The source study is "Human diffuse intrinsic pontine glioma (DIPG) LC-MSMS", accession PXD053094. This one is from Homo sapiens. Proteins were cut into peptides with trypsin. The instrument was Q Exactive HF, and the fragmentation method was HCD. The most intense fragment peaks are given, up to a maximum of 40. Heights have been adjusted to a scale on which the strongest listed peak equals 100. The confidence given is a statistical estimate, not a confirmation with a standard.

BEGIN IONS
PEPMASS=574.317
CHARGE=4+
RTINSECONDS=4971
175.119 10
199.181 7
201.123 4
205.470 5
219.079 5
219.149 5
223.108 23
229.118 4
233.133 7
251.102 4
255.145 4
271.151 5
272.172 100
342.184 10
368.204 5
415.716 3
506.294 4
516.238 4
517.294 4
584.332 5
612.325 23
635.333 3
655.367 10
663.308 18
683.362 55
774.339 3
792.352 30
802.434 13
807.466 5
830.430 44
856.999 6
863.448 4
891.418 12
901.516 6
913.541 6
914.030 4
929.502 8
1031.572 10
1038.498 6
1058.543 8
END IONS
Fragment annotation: 506.294: y5, 635.333: y6, 1031.572: y10, 807.466: y15(2+), 856.999: y16(2+), 913.541: y17(2+), 251.102: b2, 223.108: a2
Matches:
1. SYSMIVNNLLKPISVEGSSKK, 90%
Mods: none | Calculated mass: 2293.2352 Da | Cleavages seen: 7 of 20 | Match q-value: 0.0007 | Protein match: Calcyclin-binding protein (CACYBP, Q9HB71) | Position in protein: 124-144 | Organism: Homo sapiens | Measured neutral mass: 2293.239 Da